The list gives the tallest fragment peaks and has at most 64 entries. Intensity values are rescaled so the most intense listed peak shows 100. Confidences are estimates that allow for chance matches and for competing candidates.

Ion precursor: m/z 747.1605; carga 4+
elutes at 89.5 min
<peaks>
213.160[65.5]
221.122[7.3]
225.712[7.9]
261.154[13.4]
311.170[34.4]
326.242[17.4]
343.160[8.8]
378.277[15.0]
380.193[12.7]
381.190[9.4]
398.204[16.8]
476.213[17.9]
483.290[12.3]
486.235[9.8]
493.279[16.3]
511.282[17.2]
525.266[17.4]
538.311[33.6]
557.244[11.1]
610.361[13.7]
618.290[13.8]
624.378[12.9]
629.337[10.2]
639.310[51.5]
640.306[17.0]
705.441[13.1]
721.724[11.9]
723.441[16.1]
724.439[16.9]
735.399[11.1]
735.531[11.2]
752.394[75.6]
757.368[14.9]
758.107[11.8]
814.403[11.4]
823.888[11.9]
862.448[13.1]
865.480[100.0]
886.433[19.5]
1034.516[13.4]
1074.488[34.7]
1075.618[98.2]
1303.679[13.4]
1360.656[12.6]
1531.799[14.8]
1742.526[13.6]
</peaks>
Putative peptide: VLIPVNSIPTYNAALDNNPLLLNTYNK with an M+1 precursor (90%)
Formula: C136H218N34O41
Calculated mass: 2983.6019 Da
Share of listed intensity explained: 61%
Measured neutral mass: 2984.613 Da (M+1 peak)
Fragment assignments: 213.16 b2; 261.15 y2; 311.17 int. PVN; 326.24 b3; 343.16 int. LDN; 398.20 int. PVNS; 476.21 int. PTYN; 525.27 y4; 538.31 y9^2+; 618.29 int. PTYNAA; 639.31 y5; 723.44 b7; 724.44 b7 isotope; 752.39 y6; 865.48 y7; 1075.62 y9; 1531.80 y13

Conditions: The sample was sourced from Homo sapiens. Recorded for this sample: strain: U2OS; treatment: hydroxyurea; time: 2 h; extract: His10-SUMO-2 conjugate purification (denaturing). The proteins underwent trypsin digestion. Dissociation method: HCD.